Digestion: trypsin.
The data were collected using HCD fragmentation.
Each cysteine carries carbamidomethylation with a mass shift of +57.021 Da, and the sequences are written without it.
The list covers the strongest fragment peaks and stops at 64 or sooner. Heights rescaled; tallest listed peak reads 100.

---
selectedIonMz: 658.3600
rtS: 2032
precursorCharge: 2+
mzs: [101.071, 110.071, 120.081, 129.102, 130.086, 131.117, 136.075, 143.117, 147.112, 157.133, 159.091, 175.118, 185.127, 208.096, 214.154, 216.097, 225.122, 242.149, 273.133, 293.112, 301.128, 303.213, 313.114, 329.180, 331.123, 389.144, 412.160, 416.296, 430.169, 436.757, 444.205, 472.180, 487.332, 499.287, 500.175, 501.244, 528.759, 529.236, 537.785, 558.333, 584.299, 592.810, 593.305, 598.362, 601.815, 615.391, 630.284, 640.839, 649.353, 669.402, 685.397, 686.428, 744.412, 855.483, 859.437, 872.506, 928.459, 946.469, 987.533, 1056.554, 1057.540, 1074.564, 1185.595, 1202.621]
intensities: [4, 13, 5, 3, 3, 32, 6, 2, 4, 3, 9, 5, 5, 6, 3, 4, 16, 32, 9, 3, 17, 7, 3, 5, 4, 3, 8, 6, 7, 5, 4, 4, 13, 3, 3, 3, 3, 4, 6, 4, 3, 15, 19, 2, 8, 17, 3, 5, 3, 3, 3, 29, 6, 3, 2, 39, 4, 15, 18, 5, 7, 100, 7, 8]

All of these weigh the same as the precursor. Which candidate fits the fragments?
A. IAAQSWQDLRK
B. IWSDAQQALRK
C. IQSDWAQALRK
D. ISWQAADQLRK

C fits best. The b and y ions that match come to 6 for A, 7 for B, 17 for C and 5 for D.

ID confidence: 99%
Peak annotations: 1074.564 y9; 872.506 y7; 242.149 b2; 686.428 y6; 593.305 y10-NH3++; 987.533 y8; 615.391 y5; 225.122 b2-NH3; 592.810 y10-H2O++; 487.332 y4; 159.091 imm. W; 601.815 y10++; 1202.621 y10; 1057.540 y9-NH3; 303.213 y2; 1185.595 y10-NH3; 537.785 y9++; 416.296 y3; 185.127 AL internal; 436.757 y7++; 1056.554 y9-H2O; 329.180 b3; 216.097 QS internal; 147.112 y1; 331.123 QSD internal; 444.205 b4; 101.071 imm. Q; 129.102 y1-H2O; 630.284 b5; 649.353 parent-H2O++; 389.144 SDW internal; 855.483 y7-NH3; 214.154 a2; 669.402 y6-NH3; 130.086 y1-NH3; 157.133 AL-CO internal; 313.114 QSD-H2O internal; 598.362 y5-NH3